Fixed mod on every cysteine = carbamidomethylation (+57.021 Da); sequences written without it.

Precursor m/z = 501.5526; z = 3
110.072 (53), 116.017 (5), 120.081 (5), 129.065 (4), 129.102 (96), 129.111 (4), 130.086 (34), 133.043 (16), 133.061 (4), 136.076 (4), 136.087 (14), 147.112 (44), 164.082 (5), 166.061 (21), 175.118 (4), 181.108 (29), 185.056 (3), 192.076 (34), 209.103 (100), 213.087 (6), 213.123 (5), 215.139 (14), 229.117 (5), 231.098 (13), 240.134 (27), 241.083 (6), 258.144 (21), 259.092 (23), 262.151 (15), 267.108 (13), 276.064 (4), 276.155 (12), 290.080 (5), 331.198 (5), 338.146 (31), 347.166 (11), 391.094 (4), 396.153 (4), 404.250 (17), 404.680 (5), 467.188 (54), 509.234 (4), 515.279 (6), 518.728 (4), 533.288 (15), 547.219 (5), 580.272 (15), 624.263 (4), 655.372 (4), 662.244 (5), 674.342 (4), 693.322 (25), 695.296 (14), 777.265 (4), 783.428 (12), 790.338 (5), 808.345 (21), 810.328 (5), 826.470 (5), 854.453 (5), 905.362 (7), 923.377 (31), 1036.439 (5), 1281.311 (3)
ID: AHEEIDDCEKEK
Match confidence: 99%
Mods: only the fixed ones
Chemical formula: C60H95N17O26S
Precursor error: +0.3 ppm
Matched intensity: 77%
Source protein: ERO1-like protein alpha (ero1a, B1H1F9)
Neutral mass: 1501.636 Da
Fragment assignments: 110.072 Imm-H, 129.102 y1-H2O, 130.086 y1-NH3, 133.043 Imm-C(cam), 147.112 y1, 181.108 a2, 209.103 b2, 229.117 internal ID, 231.098 internal EE-CO, 241.083 internal EE-H2O, 258.144 y2-H2O, 259.092 internal EE, 267.108 internal HE, 276.064 internal DC, 276.155 y2, 290.080 internal CE, 338.146 b3, 347.166 y5 2+, 391.094 internal DDC, 396.153 internal HEE, 404.250 y3, 404.680 y6 2+, 467.188 b4, 509.234 internal HEEI, 515.279 y4-H2O, 518.728 y8 2+, 533.288 y4, 547.219 internal CEKE, 580.272 b5, 693.322 y5, 695.296 b6, 790.338 y6-H2O, 808.345 y6, 810.328 b7, 905.362 y7-H2O, 923.377 y7

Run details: Sample: Xenopus tropicalis. The sample: material: whole embryo lysate, soluble fraction; genotype: mink1 crispant; treatment: Cas9 with mink1 sgRNA injection; time: stage 11.5. What were the spectra measured on? LTQ Orbitrap Elite.